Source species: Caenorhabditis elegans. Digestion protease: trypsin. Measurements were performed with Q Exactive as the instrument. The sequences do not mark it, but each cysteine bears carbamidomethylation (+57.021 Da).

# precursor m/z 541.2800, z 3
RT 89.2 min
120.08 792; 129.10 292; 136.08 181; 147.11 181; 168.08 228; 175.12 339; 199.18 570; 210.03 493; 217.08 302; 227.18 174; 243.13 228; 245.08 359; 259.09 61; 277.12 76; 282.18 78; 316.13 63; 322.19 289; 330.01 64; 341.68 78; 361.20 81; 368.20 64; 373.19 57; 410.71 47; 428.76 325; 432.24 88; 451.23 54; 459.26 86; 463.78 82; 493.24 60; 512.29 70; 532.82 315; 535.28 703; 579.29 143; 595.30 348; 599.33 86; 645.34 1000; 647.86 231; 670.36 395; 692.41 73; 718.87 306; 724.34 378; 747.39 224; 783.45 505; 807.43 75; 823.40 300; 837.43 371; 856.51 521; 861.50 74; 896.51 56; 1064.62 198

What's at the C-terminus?
Arginine [R].

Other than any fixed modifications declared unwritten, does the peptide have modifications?
Nope.

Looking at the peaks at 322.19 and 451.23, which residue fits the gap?
The gap equals 129.04 and corresponds to glutamate (E), which has a residue mass of 129.04.

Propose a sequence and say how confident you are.
  QGFPNRVPFQEFR | 0.99

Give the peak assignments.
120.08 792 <imm. F>; 129.10 292 <?>; 136.08 181 <?>; 147.11 181 <?>; 168.08 228 <b2-H2O>; 175.12 339 <y1>; 199.18 570 <?>; 210.03 493 <?>; 217.08 302 <?>; 227.18 174 <?>; 243.13 228 <?>; 245.08 359 <?>; 259.09 61 <?>; 277.12 76 <?>; 282.18 78 <?>; 316.13 63 <b3-NH3>; 322.19 289 <y2>; 330.01 64 <?>; 341.68 78 <b6-H2O++>; 361.20 81 <?>; 368.20 64 <PNR internal>; 373.19 57 <PFQ internal>; 410.71 47 <?>; 428.76 325 <?>; 432.24 88 <?>; 451.23 54 <y3>; 459.26 86 <?>; 463.78 82 <?>; 493.24 60 <?>; 512.29 70 <?>; 532.82 315 <?>; 535.28 703 <parent-H2O+++>; 579.29 143 <y4>; 595.30 348 <?>; 599.33 86 <?>; 645.34 1000 <y10++>; 647.86 231 <?>; 670.36 395 <?>; 692.41 73 <?>; 718.87 306 <y11++>; 724.34 378 <?>; 747.39 224 <y12++>; 783.45 505 <?>; 807.43 75 <?>; 823.40 300 <y6>; 837.43 371 <?>; 856.51 521 <?>; 861.50 74 <?>; 896.51 56 <?>; 1064.62 198 <?>
Further peaks fit a co-eluting peptide: IIEEAPAIIASSHIR, charge 3, m/z 540.64; its peaks: 227.18 -> b2, 512.29 -> y4, 599.33 -> y5, 670.36 -> y6, 783.45 -> y7, 1064.62 -> y10